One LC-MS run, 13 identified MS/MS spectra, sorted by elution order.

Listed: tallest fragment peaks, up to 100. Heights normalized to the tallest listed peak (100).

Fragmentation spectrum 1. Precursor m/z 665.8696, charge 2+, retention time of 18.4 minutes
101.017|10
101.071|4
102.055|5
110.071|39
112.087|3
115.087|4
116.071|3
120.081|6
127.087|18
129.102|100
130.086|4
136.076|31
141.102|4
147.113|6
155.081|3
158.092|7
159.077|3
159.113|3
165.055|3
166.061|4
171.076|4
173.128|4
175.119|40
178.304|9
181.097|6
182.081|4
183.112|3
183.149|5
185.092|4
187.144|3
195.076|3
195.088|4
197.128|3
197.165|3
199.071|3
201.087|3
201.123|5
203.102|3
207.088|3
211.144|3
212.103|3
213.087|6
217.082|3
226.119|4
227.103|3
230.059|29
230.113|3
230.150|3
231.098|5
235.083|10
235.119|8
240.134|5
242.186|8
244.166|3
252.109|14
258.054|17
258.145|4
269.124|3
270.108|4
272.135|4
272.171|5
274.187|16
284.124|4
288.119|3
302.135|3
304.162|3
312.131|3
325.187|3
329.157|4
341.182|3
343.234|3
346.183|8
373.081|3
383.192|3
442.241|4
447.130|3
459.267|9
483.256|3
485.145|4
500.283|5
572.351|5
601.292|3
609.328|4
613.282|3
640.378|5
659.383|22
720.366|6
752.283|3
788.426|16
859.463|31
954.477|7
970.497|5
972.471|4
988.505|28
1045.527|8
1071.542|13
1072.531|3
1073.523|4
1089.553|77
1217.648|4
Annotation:
ion	m/z
y10+	1089.553
y1+	175.119
y8+	859.463
y9+	988.505
y6+	659.383
y7+	788.426
y10-H2O+	1071.542
y4+	459.267
b2+	242.186
y3+	346.183
y1-NH3+	158.092
y5+	572.351
y9-H2O+	970.497
imm(E)	102.055
int. AES-H2O	270.108
y4-NH3+	442.241
y11+	1217.648
y3-NH3+	329.157
y11++	609.328
y2-NH3+	272.135
int. TEA-H2O	284.124
y10-NH3+	1072.531
b3+	343.234
imm(R-NH3)	112.087
int. AES	288.119
int. TEA	302.135
Rank 1: IKTEAESLIGNR (99%)
Modified residues: none
Calculated monoisotopic mass: 1329.7252 Da
Bonds covered: 10 of 11
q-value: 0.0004
Order taken from the database: G10-N11

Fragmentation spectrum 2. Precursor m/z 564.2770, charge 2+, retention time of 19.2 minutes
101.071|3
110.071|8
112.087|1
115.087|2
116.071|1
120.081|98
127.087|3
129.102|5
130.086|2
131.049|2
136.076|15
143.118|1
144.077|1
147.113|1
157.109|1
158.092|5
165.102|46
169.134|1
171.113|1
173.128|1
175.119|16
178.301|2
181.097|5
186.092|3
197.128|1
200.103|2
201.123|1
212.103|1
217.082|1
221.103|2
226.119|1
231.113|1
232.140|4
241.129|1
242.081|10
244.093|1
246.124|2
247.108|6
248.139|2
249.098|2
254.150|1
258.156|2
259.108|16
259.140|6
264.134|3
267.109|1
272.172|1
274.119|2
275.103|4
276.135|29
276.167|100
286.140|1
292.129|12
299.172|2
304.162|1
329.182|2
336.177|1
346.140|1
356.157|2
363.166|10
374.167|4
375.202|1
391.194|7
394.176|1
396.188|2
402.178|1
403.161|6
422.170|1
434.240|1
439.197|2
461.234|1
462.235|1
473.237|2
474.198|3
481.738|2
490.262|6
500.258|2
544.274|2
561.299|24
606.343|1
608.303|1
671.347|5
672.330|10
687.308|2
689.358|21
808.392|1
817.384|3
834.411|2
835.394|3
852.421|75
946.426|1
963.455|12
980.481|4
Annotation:
ion	m/z
y2+	276.167
imm(F)	120.081
y7+	852.421
b2+	276.135
y5+	561.299
y6+	689.358
y1+	175.119
b2-NH3+	259.108
imm(Y)	136.076
int. QY	292.129
y8-NH3+	963.455
int. YQA	363.166
y6-NH3+	672.330
y3+	391.194
y2-NH3+	259.140
y4+	490.262
y6-H2O+	671.347
y1-NH3+	158.092
y3-NH3+	374.167
y8+	980.481
imm(Q)	101.071
int. QY-CO	264.134
y7-NH3+	835.394
a2+	248.139
y8-H2O++	481.738
b3+	439.197
int. QA	200.103
y2-H2O+	258.156
y4-NH3+	473.237
int. QAV	299.172
y7-H2O+	834.411
y5-NH3+	544.274
int. DT	217.082
imm(R-NH3)	112.087
int. YQAV	462.235
int. AV-CO	143.118
y6-H2O++	336.177
int. AV	171.113
b3-NH3+	422.170
int. AVD	286.140
y1-H2O+	157.109
Rank 1: FQYQAVDTR (99%)
Modified residues: none
Calculated monoisotopic mass: 1126.5407 Da
Bonds covered: 8 of 8
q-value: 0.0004
Order taken from the database: none

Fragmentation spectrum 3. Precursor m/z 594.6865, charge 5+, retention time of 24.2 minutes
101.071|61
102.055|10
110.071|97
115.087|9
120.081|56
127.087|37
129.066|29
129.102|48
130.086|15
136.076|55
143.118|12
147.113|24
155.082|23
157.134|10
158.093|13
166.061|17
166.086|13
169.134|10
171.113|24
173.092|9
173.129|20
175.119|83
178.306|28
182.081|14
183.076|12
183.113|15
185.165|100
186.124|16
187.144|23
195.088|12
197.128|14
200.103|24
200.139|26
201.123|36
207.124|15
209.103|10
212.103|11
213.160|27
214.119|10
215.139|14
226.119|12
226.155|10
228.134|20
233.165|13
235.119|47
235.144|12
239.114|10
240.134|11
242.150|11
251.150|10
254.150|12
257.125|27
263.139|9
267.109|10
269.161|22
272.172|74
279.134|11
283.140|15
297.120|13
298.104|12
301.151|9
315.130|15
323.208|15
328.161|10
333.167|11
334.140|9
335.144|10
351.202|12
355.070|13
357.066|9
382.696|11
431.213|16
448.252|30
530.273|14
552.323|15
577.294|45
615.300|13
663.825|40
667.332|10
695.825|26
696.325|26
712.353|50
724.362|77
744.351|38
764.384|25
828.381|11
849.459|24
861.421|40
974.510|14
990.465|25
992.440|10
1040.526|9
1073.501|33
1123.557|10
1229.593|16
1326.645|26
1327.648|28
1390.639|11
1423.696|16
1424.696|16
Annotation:
ion	m/z
a2+	185.165
imm(H)	110.071
y1+	175.119
y6+	724.362
imm(Q)	101.071
imm(F)	120.081
y13-CH4SO++	712.353
y5+	577.294
y7+	861.421
y12-CH4SO++	663.825
y13++	744.351
y9-CH4SO+	1073.501
y4+	448.252
y12-CH4SO+ isotope	1327.648
int. GAQ	257.125
b2+	213.160
y12-CH4SO+	1326.645
y12++ isotope	696.325
y12++	695.825
y8+	990.465
y13-CH4SO+ isotope	1424.696
y7++	431.213
y13-CH4SO+	1423.696
y11-CH4SO+	1229.593
b4-H2O+	323.208
int. QAD	315.130
y1-NH3+	158.093
int. PPGV	351.202
int. PGV	254.150
y12+	1390.639
int. LGA	242.150
int. GAQA	328.161
imm(E)	102.055
Rank 1: VLGAQADPHGKFNM(ox)PPGVM(ox)EHFETATR (90%)
Modified residues: oxidation on M14 and oxidation on M19
Calculated monoisotopic mass: 2968.3960 Da
Bonds covered: 9 of 26
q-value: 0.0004
Order taken from the database: V1-L2, G3-M14, P16-M19, T24-T26

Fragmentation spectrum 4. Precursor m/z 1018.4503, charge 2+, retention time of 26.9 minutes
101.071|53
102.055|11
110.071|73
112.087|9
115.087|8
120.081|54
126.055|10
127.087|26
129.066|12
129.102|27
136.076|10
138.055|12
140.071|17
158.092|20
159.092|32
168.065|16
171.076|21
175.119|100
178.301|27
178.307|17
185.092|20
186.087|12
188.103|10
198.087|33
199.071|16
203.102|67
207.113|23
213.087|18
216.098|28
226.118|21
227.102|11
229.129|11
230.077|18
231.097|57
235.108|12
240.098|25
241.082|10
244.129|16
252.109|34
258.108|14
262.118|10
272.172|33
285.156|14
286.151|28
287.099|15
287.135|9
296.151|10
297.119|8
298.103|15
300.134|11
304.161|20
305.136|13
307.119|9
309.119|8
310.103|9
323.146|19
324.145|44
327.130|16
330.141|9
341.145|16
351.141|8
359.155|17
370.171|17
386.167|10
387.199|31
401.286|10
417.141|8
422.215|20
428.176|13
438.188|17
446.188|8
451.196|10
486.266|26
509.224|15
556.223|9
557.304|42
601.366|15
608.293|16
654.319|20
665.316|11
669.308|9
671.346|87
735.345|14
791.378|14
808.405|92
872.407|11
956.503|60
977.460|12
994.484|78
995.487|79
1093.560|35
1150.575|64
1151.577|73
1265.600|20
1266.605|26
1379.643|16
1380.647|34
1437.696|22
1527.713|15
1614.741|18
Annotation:
ion	m/z
y1+	175.119
y7-CH4SO+	808.405
y6-CH4SO+	671.346
y8-CH4SO+ isotope	995.487
y8-CH4SO+	994.484
imm(H)	110.071
y10-CH4SO+ isotope	1151.577
a2+	203.102
y10-CH4SO+	1150.575
b2+	231.097
imm(F)	120.081
imm(Q)	101.071
y5-CH4SO+	557.304
y9-CH4SO+	1093.560
imm(W)	159.092
y3-CH4SO+	387.199
y2-H2O+	286.151
y11-CH4SO+ isotope	1266.605
y4-CH4SO+	486.266
y2+	304.161
y1-NH3+	158.092
y11-CH4SO+	1265.600
int. HNAV	422.215
int. HNA	323.146
b2-H2O+	213.087
b3+	359.155
int. WHN	438.188
b3-H2O+	341.145
y12-CH4SO+	1379.643
int. NDG	287.099
int. WHNA	509.224
int. NAV	285.156
y6+	735.345
b4-H2O+	428.176
imm(E)	102.055
y7+	872.407
y3+	451.196
int. NDGV	386.167
imm(R-NH3)	112.087
y2-NH3+	287.135
b4+	446.188
Rank 1: TEQSFNDGVWHNAVM(ox)ER (99%)
Modified residues: oxidation on M15
Calculated monoisotopic mass: 2034.8854 Da
Bonds covered: 8 of 16
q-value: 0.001
Order taken from the database: T1-E2, F5-W10, N12-V14

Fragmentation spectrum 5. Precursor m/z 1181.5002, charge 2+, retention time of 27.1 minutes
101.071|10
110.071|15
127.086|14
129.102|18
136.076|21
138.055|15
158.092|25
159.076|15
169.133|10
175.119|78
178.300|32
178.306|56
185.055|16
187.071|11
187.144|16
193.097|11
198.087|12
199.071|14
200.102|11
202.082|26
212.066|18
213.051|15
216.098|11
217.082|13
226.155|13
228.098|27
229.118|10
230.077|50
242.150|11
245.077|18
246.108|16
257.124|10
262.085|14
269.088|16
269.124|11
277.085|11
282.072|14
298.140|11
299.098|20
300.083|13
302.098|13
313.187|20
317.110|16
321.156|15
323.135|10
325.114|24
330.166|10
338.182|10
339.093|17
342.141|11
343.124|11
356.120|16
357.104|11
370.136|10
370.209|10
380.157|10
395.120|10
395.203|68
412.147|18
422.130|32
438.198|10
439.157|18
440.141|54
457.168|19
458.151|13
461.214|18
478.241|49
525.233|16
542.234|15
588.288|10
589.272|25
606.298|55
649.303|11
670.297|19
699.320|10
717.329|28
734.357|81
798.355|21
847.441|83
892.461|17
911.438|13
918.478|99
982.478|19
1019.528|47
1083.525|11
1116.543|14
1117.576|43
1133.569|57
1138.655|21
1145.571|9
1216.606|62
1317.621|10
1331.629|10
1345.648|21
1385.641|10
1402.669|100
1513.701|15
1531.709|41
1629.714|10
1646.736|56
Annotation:
ion	m/z
y8-CH4SO+	918.478
y7-CH4SO+	847.441
y6-CH4SO+	734.357
y1+	175.119
y3+	395.203
y10-CH4SO+	1133.569
y5-CH4SO+	606.298
b2+	230.077
y4-CH4SO+	478.241
y9-CH4SO+	1019.528
int. SGT-H2O	228.098
a2+	202.082
y1-NH3+	158.092
imm(Y)	136.076
y6+	798.355
int. ALQ	313.187
b3-H2O+	299.098
b5-H2O+	457.168
y8+	982.478
y5+	670.297
b2-H2O+	212.066
b4-H2O+	356.120
int. SGT	246.108
b3+	317.110
y4+	542.234
b2-NH3+	213.051
y2-NH3+	321.156
y7+	911.438
int. DEG	302.098
b5-NH3+	458.151
b3-NH3+	300.083
b4-NH3+	357.104
y9+	1083.525
int. LQQ	370.209
imm(Q)	101.071
y2+	338.182
int. TID	330.166
Rank 1: DNSGTIDEGEM(ox)NTALQQM(ox)GYR (99%)
Modified residues: oxidation on M11 and oxidation on M18
Calculated monoisotopic mass: 2360.9849 Da
Bonds covered: 11 of 20
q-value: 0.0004
Order taken from the database: D1-N2, G4-N12

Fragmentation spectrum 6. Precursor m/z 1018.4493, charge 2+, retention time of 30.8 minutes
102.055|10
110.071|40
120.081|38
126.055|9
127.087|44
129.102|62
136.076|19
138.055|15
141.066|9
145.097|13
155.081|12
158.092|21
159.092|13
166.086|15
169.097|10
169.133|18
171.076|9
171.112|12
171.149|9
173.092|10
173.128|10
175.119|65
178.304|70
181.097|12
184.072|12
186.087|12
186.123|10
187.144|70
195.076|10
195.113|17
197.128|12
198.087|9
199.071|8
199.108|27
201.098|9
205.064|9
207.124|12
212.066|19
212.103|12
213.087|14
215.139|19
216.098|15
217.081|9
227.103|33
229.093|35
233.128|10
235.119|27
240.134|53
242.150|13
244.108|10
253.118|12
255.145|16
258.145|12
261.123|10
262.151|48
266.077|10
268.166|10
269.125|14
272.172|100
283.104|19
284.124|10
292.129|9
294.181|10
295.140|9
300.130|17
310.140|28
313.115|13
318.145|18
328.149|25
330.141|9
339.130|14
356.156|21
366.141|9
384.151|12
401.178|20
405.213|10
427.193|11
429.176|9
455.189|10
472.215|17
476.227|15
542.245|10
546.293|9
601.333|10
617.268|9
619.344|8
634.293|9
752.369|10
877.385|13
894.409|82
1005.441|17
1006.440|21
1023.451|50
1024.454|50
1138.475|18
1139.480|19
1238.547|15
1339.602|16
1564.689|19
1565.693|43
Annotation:
ion	m/z
y7+	894.409
y1+	175.119
y8+ isotope	1024.454
y8+	1023.451
y2+	262.151
int. PET-H2O	310.140
int. PET	328.149
y1-NH3+	158.092
y8-H2O+ isotope	1006.440
b4+	401.178
imm(Y)	136.076
y13+	1564.689
y9+ isotope	1139.480
y9+	1138.475
int. PYG	318.145
b5+	472.215
y8-H2O+	1005.441
int. NNA	300.130
b3-H2O+	269.125
y7-NH3+	877.385
a2+	145.097
imm(W)	159.092
b2-H2O+	155.081
b4-NH3+	384.151
int. PETVD	542.245
b2+	173.092
imm(E)	102.055
b5-NH3+	455.189
y5-NH3+	617.268
int. TNN	330.141
y5+	634.293
Rank 1: ATNNAPETVDEPYGWESR (99%)
Modified residues: none
Calculated monoisotopic mass: 2034.8919 Da
Bonds covered: 9 of 17
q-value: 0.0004
Order taken from the database: A1-T2, P6-V9, P12-Y13, G14-E16

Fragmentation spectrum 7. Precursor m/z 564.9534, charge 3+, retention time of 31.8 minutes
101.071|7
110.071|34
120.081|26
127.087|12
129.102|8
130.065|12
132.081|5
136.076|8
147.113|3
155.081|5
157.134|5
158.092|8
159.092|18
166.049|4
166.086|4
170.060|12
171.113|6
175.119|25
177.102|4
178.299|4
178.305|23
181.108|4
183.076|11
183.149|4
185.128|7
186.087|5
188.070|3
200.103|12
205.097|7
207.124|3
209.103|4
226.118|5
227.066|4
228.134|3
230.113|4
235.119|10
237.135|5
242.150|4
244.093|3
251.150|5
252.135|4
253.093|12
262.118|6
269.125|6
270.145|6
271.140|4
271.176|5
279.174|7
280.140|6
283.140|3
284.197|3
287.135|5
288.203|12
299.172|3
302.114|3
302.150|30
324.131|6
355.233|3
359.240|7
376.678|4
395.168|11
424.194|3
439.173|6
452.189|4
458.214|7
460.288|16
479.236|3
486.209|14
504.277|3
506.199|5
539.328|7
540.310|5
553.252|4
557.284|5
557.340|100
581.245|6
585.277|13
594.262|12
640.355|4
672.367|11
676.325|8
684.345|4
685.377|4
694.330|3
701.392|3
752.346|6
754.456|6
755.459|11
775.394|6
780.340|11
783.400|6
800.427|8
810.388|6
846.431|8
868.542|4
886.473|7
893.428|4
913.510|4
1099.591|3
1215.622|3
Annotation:
ion	m/z
y5+	557.340
imm(H)	110.071
y1+	175.119
imm(W)	159.092
y4+	460.288
b2+	200.103
y2+	288.203
b6+	594.262
int. HD	253.093
y6+	672.367
b2-NH3+	183.076
b7+	780.340
int. AAHD	395.168
y7+	800.427
y1-NH3+	158.092
y3+	359.240
y5++	279.174
y5-H2O+	539.328
imm(Q)	101.071
int. AL	185.128
int. AHD	324.131
int. PTA	270.145
a7+	752.346
y7-NH3+	783.400
int. AAH	280.140
int. HDW	439.173
int. AL-CO	157.134
y2-NH3+	271.176
y5-NH3+	540.310
int. AH	209.103
int. PTA-H2O	252.135
b3+	271.140
int. LQ	242.150
b8+	893.428
y8+	913.510
int. AH-CO	181.108
int. QD	244.093
int. DW	302.114
b5+	479.236
y9+	1099.591
Rank 1: AQAAHDWLQDPTALR (99%)
Modified residues: none
Calculated monoisotopic mass: 1691.8380 Da
Bonds covered: 12 of 14
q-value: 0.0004
Order taken from the database: A1-Q2, A4-H5

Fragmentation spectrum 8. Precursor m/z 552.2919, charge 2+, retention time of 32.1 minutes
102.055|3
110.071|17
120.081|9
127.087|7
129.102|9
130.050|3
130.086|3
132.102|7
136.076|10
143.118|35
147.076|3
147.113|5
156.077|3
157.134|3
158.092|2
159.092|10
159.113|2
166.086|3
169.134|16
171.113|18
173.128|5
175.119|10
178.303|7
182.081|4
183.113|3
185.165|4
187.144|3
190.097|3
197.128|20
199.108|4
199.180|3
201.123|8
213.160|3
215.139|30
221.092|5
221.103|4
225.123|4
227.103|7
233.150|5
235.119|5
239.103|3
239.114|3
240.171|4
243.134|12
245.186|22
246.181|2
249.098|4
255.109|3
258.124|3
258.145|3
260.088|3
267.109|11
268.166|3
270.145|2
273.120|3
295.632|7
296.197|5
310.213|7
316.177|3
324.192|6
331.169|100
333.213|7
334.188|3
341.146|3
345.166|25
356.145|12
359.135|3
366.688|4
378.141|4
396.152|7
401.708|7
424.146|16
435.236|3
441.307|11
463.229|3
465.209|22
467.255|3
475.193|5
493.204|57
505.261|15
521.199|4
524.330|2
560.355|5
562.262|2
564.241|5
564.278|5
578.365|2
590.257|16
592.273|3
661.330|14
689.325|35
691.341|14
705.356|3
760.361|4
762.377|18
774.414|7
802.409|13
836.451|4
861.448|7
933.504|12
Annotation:
ion	m/z
a2+	215.139
y7+	762.377
y5+	505.261
y6+	691.341
b2+	243.134
imm(W)	159.092
y1-H2O+	129.102
y3+	333.213
y8+	861.448
b3-H2O+	324.192
y1+	147.113
b2-H2O+	225.123
a1+	102.055
y1-NH3+	130.086
y2+	246.181
Rank 1: ELVAWGDSVK (99%)
Modified residues: none
Calculated monoisotopic mass: 1102.5659 Da
Bonds covered: 7 of 9
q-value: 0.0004
Order taken from the database: E1-L2, G6-D7

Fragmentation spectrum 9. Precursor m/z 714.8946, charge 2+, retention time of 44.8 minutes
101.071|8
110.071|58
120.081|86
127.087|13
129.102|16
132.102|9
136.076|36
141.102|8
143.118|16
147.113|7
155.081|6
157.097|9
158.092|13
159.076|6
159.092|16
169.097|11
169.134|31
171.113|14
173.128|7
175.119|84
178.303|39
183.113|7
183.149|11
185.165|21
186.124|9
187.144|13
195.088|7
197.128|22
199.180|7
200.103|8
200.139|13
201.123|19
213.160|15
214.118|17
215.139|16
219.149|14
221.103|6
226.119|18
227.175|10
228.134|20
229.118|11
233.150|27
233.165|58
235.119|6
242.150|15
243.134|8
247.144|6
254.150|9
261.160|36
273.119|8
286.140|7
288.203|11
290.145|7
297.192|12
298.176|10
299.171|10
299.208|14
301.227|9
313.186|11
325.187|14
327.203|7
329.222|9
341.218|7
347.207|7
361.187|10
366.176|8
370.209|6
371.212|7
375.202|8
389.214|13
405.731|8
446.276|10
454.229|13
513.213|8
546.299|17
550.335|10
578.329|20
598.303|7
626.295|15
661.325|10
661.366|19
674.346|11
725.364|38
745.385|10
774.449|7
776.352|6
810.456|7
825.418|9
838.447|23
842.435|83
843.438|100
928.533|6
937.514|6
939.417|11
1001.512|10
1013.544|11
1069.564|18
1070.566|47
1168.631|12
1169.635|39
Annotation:
ion	m/z
imm(F)	120.081
y1+	175.119
y8+	842.435
a2+	233.165
b2+	261.160
int. GGI	228.134
y11+	1069.564
int. PAG	226.119
int. VGG	214.118
int. GGIP	325.187
y3+	389.214
y1-NH3+	158.092
int. PAGVE	454.229
y12+	1168.631
y6+	674.346
int. FVGG	361.187
y7+	745.385
y2-NH3+	273.119
int. VGGI	327.203
y2+	290.145
int. GVE	286.140
y9-H2O+	937.514
Rank 1: IFVGGIPAGVEVDR (99%)
Modified residues: none
Calculated monoisotopic mass: 1427.7773 Da
Bonds covered: 8 of 13
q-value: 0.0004
Order taken from the database: I1-F2, G4-I6, G9-E11

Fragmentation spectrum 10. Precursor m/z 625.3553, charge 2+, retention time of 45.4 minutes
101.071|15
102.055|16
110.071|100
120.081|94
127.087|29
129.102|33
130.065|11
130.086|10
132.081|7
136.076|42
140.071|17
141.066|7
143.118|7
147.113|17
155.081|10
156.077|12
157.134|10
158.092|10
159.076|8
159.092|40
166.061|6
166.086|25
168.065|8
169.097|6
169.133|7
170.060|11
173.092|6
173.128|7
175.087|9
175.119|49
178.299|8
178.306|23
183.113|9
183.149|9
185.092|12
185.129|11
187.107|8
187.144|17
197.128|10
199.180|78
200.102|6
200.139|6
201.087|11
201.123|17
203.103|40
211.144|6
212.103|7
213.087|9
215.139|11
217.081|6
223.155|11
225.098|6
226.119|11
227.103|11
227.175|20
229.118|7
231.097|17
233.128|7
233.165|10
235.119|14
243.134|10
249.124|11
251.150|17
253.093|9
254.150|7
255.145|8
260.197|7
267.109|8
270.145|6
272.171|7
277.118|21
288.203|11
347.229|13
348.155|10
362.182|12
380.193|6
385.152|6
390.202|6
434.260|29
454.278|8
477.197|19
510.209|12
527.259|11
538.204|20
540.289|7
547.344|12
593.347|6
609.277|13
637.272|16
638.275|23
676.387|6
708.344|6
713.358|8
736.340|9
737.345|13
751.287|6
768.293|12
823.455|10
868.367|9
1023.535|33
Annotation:
ion	m/z
imm(F)	120.081
a2+	199.180
y1-H2O+	129.102
y9+	1023.535
y4+	434.260
b2+	227.175
int. AEFE	477.197
y1+	147.113
imm(E)	102.055
y3+	347.229
y5+	547.344
y7+	823.455
int. AEF	348.155
y1-NH3+	130.086
y2+	260.197
int. FEI	390.202
y6+	676.387
Rank 1: IIAEFEISSLK (99%)
Modified residues: none
Calculated monoisotopic mass: 1248.6966 Da
Bonds covered: 8 of 10
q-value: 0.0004
Order taken from the database: A3-E4

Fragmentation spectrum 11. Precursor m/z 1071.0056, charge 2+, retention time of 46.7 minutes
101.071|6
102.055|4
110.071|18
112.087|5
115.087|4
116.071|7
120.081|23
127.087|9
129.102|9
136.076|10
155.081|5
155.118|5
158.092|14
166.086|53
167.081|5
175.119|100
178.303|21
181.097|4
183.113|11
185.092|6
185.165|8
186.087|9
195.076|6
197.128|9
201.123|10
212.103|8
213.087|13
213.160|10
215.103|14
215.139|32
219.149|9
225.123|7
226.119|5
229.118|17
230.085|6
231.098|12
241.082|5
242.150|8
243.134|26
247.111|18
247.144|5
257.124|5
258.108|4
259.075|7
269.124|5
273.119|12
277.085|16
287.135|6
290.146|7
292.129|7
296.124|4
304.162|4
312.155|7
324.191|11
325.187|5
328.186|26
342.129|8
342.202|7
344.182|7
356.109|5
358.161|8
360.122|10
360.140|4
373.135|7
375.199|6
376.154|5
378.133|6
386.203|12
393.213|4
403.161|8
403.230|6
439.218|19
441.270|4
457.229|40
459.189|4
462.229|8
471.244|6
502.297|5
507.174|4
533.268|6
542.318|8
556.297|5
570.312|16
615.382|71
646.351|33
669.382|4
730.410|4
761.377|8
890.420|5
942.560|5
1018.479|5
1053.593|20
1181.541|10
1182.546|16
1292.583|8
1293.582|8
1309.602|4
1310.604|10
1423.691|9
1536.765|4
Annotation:
ion	m/z
y1+	175.119
y6+	646.351
b2+	247.111
y1-NH3+	158.092
b2-CH4SO+	183.113
int. M(ox)ET-H2O	360.122
imm(Y)	136.076
y10+	1181.541
y4+	462.229
y11-NH3+ isotope	1293.582
y7+	761.377
y11-NH3+	1292.583
int. ETE-H2O	342.129
int. EDL	358.161
b3-CH4SO+	312.155
int. QED	373.135
int. TEL	344.182
y2-NH3+	287.135
y5+	533.268
y3+	375.199
imm(Q)	101.071
int. M(ox)ET	378.133
y8+	890.420
imm(R-NH3)	112.087
y9+	1018.479
b3+	376.154
int. ETE	360.140
y2+	304.162
imm(E)	102.055
int. M(ox)ETE	507.174
y11+	1309.602
b4-H2O+	459.189
Rank 1: VM(ox)ETELLQYQEDLASAER (99%)
Modified residues: oxidation on M2
Calculated monoisotopic mass: 2139.9994 Da
Bonds covered: 13 of 17
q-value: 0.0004
Order taken from the database: V1-M2, T4-L7

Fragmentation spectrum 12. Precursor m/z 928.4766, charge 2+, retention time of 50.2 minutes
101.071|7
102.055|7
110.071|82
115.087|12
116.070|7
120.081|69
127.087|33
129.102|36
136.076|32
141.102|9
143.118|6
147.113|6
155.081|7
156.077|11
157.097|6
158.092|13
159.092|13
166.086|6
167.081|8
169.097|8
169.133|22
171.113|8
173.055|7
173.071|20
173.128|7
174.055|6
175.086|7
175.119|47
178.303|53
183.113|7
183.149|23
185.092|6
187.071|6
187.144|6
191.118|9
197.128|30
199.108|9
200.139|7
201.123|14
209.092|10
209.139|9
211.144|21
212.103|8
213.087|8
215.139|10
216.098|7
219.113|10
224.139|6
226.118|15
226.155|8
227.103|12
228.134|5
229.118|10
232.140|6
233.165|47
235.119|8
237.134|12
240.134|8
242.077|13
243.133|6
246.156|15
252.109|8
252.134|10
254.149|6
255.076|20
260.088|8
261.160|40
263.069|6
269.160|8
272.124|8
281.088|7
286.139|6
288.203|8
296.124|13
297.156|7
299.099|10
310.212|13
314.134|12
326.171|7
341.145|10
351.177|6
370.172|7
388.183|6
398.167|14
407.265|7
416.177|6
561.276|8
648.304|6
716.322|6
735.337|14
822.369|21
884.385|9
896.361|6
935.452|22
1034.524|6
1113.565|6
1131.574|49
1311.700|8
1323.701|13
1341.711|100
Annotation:
ion	m/z
y15+	1341.711
y13+	1131.574
y1+	175.119
y11+	935.452
y10+	822.369
b5-H2O+	398.167
y9+	735.337
y1-NH3+	158.092
y15-H2O+	1323.701
b3-H2O+	242.077
int. VPL	310.212
b4-H2O+	341.145
b3+	260.088
y7+	561.276
int. GSA	216.098
int. VPLP	407.265
b2+	173.055
y12+	1034.524
y8+	648.304
int. GVP	254.149
a5+	388.183
y13-H2O+	1113.565
y2+	232.140
b5+	416.177
Rank 1: DGSVGVPLPVLSSSGGSAGGR (99%)
Modified residues: none
Calculated monoisotopic mass: 1854.9436 Da
Bonds covered: 13 of 20
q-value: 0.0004
Order taken from the database: D1-G2, V4-G5, P7-L8, G15-G19

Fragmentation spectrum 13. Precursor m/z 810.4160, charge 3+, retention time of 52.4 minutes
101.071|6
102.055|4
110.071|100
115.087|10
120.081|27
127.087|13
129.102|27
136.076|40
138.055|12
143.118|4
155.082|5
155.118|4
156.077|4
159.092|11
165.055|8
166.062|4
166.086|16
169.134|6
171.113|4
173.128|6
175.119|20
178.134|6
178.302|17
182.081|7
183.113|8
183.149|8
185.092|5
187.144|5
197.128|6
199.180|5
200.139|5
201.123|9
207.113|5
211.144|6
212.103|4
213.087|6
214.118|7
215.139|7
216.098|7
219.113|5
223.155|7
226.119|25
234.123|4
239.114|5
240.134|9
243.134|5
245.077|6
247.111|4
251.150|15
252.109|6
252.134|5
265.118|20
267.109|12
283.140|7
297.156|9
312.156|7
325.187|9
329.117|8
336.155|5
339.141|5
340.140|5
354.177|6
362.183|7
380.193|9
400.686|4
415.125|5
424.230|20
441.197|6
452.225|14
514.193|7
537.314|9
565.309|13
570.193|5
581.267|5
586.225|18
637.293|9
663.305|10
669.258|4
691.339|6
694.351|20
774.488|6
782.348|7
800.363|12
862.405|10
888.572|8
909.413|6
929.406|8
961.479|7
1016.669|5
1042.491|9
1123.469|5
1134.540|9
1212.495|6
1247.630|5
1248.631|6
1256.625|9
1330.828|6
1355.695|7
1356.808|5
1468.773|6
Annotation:
ion	m/z
imm(H)	110.071
y1+	175.119
y7+	800.363
y6+	663.305
b8+	862.405
y9+	1042.491
int. PQV	325.187
int. LEH	380.193
b6+	637.293
y11+	1256.625
y8+	929.406
y12+	1355.695
y7-H2O+	782.348
b9+	961.479
int. LEH-H2O	362.183
imm(Q)	101.071
y13+	1468.773
y7++	400.686
imm(E)	102.055
Rank 1: (pyro)-QGQKPDPQVLVTILEHGSQSER (90%)
Modified residues: cyclisation to pyroglutamate on the N-terminus
Calculated monoisotopic mass: 2428.2347 Da
Bonds covered: 10 of 21
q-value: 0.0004
Order taken from the database: Q1-D6, P7-Q8, T12-I13, G17-E21

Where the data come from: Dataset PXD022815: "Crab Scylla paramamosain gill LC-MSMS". Organism(s): Scylla paramamosain. Digestion protease: trypsin. Acquisition details: instrument Orbitrap Fusion Lumos, fragmentation HCD.